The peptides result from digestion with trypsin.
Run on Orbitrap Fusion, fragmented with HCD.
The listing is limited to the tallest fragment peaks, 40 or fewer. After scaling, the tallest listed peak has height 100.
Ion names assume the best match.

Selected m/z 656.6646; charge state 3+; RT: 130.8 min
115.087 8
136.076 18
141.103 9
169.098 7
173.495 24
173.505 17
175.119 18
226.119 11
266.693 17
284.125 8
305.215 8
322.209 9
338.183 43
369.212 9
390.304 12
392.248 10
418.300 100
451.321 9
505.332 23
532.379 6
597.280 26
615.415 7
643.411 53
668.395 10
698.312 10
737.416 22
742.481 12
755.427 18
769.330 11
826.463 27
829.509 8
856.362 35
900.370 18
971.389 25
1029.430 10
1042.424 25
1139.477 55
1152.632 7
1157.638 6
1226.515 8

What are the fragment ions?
{"175.119": "y1", "597.280": "y4", "769.330": "y6", "856.362": "y7", "971.389": "y8", "1042.424": "y9", "1139.477": "y10", "1226.515": "y11", "418.300": "b1", "643.411": "b3", "742.481": "b4", "829.509": "b5", "390.304": "a1", "615.415": "a3", "141.103": "internal-PA-CO", "169.098": "internal-PA", "226.119": "internal-PQ", "284.125": "internal-PAD", "136.076": "imm(Y)", "305.215": "whole tag"}

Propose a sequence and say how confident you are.
[TMTpro]-LPQVSPADSGDYVC[Carbamidomethyl]R
How sure: firm

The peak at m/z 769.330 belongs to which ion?
That peak, m/z 769.330, is y6: the last 6 residues (GDYVCR), charge 1+.

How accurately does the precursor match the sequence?
Theory gives m/z 656.6654; the error is then -1.2 ppm.

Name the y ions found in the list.
y1, y4, y6, y7, y8, y9, y10 and y11.

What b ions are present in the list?
b1, b3, b4 and b5.